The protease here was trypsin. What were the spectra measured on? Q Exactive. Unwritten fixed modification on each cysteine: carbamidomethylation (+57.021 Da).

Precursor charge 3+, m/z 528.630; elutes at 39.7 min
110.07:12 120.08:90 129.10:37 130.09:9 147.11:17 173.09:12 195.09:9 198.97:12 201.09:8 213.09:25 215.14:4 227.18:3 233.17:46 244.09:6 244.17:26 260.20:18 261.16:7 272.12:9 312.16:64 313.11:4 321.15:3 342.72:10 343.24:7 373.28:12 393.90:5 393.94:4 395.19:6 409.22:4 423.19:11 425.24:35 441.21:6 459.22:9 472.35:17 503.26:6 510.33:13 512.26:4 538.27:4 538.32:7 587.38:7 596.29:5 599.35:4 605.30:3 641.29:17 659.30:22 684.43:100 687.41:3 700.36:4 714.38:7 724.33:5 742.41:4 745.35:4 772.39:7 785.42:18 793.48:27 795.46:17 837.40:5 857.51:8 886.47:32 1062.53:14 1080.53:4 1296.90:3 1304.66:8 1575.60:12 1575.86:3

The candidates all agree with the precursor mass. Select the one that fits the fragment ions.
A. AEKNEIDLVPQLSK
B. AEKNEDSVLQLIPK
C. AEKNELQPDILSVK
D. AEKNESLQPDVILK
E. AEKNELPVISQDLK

AEKNESLQPDVILK, choice D.

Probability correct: 90%
Identified fragments: 684.43 -> y6, 312.16 -> b3-NH3, 129.10 -> y1-H2O, 425.24 -> int. PDVI, 659.30 -> b6, 260.20 -> y2, 795.46 -> y7-NH3, 641.29 -> b6-H2O, 147.11 -> y1, 472.35 -> y4, 173.09 -> a2, 373.28 -> y3, 342.72 -> y6++, 459.22 -> int. KNES, 130.09 -> y1-NH3, 201.09 -> b2, 587.38 -> y5, 538.32 -> int. PDVIL, 772.39 -> b7, 321.15 -> b6-H2O++
Further peaks fit a co-eluting peptide: FLIEGHTADINQPK (3+, m/z 528.28): 244.17 -> y2, 261.16 -> b2, 599.35 -> y5, 714.38 -> y6, 785.42 -> y7, 886.47 -> y8